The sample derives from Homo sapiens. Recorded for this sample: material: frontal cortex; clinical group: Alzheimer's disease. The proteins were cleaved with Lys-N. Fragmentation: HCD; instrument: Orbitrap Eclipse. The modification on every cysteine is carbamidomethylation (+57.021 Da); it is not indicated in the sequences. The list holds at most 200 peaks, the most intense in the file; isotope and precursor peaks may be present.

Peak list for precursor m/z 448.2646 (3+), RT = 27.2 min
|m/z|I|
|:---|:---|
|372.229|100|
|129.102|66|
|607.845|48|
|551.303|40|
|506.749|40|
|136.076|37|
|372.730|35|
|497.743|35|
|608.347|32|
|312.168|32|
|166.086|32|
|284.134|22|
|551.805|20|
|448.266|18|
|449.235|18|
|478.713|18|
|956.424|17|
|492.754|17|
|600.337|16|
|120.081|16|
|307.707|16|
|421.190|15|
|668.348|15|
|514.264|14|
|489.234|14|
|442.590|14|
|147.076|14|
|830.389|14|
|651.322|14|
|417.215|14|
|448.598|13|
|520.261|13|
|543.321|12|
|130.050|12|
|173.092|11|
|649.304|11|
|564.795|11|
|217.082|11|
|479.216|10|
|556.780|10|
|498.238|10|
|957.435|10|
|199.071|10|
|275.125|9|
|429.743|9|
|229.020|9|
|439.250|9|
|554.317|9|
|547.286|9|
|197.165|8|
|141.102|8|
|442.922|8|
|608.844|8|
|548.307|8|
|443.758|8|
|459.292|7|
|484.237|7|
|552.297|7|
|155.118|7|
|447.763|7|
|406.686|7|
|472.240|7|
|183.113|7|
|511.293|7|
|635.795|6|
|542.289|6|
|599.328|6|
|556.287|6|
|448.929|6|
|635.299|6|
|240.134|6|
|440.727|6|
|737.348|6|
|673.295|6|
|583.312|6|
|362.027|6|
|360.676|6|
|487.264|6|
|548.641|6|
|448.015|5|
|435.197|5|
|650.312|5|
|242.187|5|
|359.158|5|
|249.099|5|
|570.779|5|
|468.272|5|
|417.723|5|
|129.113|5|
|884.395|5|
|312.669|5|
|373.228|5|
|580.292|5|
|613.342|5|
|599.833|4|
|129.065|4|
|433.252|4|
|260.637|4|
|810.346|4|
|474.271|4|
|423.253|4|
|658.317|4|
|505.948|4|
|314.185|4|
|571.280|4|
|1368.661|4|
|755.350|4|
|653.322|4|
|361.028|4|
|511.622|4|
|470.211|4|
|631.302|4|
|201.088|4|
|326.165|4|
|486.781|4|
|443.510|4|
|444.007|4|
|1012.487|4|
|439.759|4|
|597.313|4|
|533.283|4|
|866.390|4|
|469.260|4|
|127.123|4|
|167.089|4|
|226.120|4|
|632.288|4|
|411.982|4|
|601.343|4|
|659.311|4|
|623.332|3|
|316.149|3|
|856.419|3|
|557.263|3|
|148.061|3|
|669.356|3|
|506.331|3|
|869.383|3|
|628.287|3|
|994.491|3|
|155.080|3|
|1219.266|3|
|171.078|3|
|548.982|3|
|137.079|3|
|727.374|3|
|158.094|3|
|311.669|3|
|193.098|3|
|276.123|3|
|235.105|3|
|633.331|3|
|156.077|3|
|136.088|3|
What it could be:
1. KLKDDIRGLRE | 99%
Modified residues: none
Molecular formula: C57H103N19O18
Monoisotopic mass: 1341.7728 Da
Precursor error: -0.7 ppm
Intensity explained: 30%
Backbone bonds with an ion: 7 of 10
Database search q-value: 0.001
Protein: CAP-Gly domain-containing linker protein 2 (CLIP2, Q9UDT6)
Position in protein: 945-955
Order not fixed by the main ion series: I6-R7, G8-R10
Fragment assignments: 148.06 y1, 474.27 y4, 372.23 y6++, 429.74 y7++, 487.26 y8++, 551.30 y9++, 607.85 y10++, 242.19 b2, 600.34 b5, 130.05 y1-H2O, 613.34 y5-NH3, 599.33 y10-NH3++, 583.31 b5-NH3, 442.59 parent-NH3+++, 448.27 parent+++, 359.16 int(KDD), 472.24 int(LKDD), 129.11 imm. R, 372.73 y6++ iso1, 373.23 y6++ iso2, 442.92 parent-NH3+++ iso1, 448.60 parent+++ iso1, 448.93 parent+++ iso2, 551.81 y9++ iso1, 599.83 y10-NH3++ iso1, 601.34 b5 iso1, 608.35 y10++ iso1, 608.84 y10++ iso2